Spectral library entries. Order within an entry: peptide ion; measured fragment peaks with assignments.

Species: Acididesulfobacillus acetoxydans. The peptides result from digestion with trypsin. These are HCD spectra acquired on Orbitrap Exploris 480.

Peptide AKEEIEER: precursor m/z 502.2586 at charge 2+
102.056; 4% "immonium E"
122.081; 2%
129.103; 100%
129.113; 2% "immonium R"
130.087; 2%
139.088; 2%
141.103; 3%
147.114; 3%
155.083; 2%
155.119; 2%
173.093; 6%
175.120; 13% "y1"
183.113; 5% "b2-NH3"
185.166; 2%
200.140; 13% "b2"
201.087; 3%
230.163; 2%
240.135; 5%
243.133; 2% "internal EI"
260.201; 2%
268.131; 2%
275.211; 3%
284.698; 2%
286.141; 3%
303.219; 2%
304.163; 11% "y2"
311.174; 2% "b3-H2O"
313.213; 2%
329.184; 7% "b3"
357.211; 2%
403.213; 2%
418.233; 3%
429.225; 5%
429.719; 4%
433.206; 6% "y3"
438.153; 2%
438.230; 40%
446.197; 2%
457.741; 2%
458.233; 12%
458.745; 2%
459.317; 6%
466.741; 23% "y7++"
471.737; 2%
474.276; 4%
484.754; 5%
492.776; 2%
493.271; 22%
493.769; 23%
545.127; 2%
545.233; 7%
546.292; 13% "y4"
643.334; 2%
652.326; 2%
657.326; 4% "y5-H2O"
675.334; 26% "y5"
700.355; 2% "b6"
708.337; 2%
717.360; 3%
746.417; 3%
786.361; 9% "y6-H2O"
804.378; 94% "y6"
818.434; 2%
932.466; 2% "y7"
Match probability: 0.99

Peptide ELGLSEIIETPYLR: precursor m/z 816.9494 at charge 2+
104.053; 14%
120.081; 17%
129.103; 74%
136.077; 33% "immonium Y"
159.093; 18%
159.114; 15%
175.121; 37% "y1"
185.166; 31%
213.089; 22%
213.161; 34%
215.140; 38% "a2"
225.124; 17% "b2-H2O"
243.136; 22% "b2"
254.151; 18%
300.157; 34% "b3"
328.114; 65%
367.234; 19%
375.198; 15%
385.246; 15%
395.232; 27% "b4-H2O"
399.185; 26%
427.183; 22%
474.274; 14%
510.225; 14%
548.323; 29% "y4"
644.376; 100%
649.368; 38% "y5"
723.903; 14%
724.413; 18%
757.458; 45%
762.939; 22%
778.418; 62% "y6"
791.394; 19%
792.387; 16%
808.426; 17% "prec-NH3++"
858.506; 82%
880.402; 21%
890.471; 15%
891.504; 87% "y7"
892.492; 29%
928.478; 15%
942.550; 28%
943.547; 47%
949.507; 17%
951.442; 39%
954.440; 15%
957.571; 28%
979.495; 16%
983.985; 15%
1004.575; 43% "y8"
1036.552; 17%
1062.603; 15%
1064.518; 45%
1065.502; 23%
1072.599; 44%
1133.635; 34% "y9"
1163.587; 45%
1220.659; 97% "y10"
1235.659; 19%
1284.695; 91%
1285.687; 92%
1286.711; 21%
1306.689; 29%
1390.759; 21% "y12"
Match probability: 0.99